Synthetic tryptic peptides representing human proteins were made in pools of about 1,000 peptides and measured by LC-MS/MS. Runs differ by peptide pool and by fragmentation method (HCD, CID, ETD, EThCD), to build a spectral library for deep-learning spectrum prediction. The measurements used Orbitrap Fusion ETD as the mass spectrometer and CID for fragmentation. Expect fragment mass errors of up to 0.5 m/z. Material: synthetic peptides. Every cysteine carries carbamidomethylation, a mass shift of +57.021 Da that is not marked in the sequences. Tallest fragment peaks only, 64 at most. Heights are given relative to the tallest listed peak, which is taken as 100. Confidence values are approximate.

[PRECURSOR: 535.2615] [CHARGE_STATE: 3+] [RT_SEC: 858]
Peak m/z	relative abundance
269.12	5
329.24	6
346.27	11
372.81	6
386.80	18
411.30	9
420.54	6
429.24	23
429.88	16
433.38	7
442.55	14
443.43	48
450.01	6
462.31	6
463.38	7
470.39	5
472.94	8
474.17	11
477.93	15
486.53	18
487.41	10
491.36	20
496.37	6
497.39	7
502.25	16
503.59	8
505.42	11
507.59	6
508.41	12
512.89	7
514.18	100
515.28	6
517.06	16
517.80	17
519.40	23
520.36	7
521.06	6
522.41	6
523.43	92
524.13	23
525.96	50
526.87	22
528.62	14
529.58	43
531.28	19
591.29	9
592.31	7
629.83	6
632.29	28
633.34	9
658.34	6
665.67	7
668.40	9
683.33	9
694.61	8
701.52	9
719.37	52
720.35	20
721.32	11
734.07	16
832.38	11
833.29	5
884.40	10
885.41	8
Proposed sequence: HMM(+15.99)KEVLSTGQGNR - 0.95
Formula: C64H110N22O22S2
Calculated monoisotopic mass: 1602.7606 Da
Precursor mass error: +1.3 ppm
Share of listed intensity explained: 31%
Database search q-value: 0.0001
Identified fragments: y3 at 346.27 | y4 at 474.17 | y5 at 531.28 | y6 at 632.29 | y7 at 719.37 | y8 at 832.38 | y12²⁺ at 668.40 | y13²⁺ at 734.07 | b2 at 269.12 | b6²⁺ at 386.80 | b7²⁺ at 443.43 | b11²⁺ at 629.83 | b12²⁺ at 658.34 | y3-NH3 at 329.24 | precursor-H2O³⁺ at 529.58 | y6 M+1 at 633.34 | y7 M+1 at 720.35 | y8 M+1 at 833.29